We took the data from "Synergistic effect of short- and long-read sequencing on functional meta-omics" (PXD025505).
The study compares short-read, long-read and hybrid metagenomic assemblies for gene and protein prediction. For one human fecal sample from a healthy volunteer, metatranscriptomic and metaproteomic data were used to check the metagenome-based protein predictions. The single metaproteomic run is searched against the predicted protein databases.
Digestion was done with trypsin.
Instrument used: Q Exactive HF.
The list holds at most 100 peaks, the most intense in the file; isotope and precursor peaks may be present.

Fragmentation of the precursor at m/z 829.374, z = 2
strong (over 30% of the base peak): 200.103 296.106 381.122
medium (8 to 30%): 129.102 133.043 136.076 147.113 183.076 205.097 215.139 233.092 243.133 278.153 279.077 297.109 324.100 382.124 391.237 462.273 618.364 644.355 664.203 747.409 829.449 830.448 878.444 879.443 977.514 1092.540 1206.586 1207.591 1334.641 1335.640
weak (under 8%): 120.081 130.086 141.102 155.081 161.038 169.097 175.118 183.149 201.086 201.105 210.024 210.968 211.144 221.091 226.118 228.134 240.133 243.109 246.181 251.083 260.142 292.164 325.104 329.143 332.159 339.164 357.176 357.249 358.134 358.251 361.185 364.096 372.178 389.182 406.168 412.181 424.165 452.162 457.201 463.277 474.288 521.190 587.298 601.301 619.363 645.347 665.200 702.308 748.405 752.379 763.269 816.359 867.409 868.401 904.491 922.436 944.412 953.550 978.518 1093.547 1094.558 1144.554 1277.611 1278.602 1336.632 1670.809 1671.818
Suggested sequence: C(+57.02)YGANDVMEGVAIMK
Chance of being right: 0.99
Molecular formula: C69H112N18O23S3
Theoretical neutral mass: 1656.7310 Da
Share of listed intensity explained: 63%
Residues the ladder does not order: C1-Y2, G10-V11
Peak identities:
296.106  a2+
381.122  b3+
878.444  y8+
129.102  y1-H2O+
462.273  y4+
136.076  Imm-Y
278.153  y2+
324.100  b2+
147.113  y1+
618.364  y6+
1334.641  y13+
133.043  a1+
1206.586  y11+
297.109  a2+ isotope
1335.640  y13+ isotope
977.514  y9+
879.443  y8+ isotope
391.237  y3+
747.409  y7+
382.124  b3+ isotope
1092.540  y10+
1207.591  y11+ isotope
664.203  b6-NH3+
130.086  y1-NH3+
978.518  y9+ isotope
452.162  b4+
228.134  internal GVA
619.363  y6+ isotope
1093.547  y10+ isotope
357.176  internal EGVA
1336.632  y13+ 2nd isotope
329.143  internal NDV
1277.611  y12+
463.277  y4+ isotope
763.269  b7-NH3+
358.134  internal GAND
260.142  y2-H2O+
221.091  internal YG
325.104  b2+ isotope
424.165  a4+
243.109  internal GAN
1094.558  y10+ 2nd isotope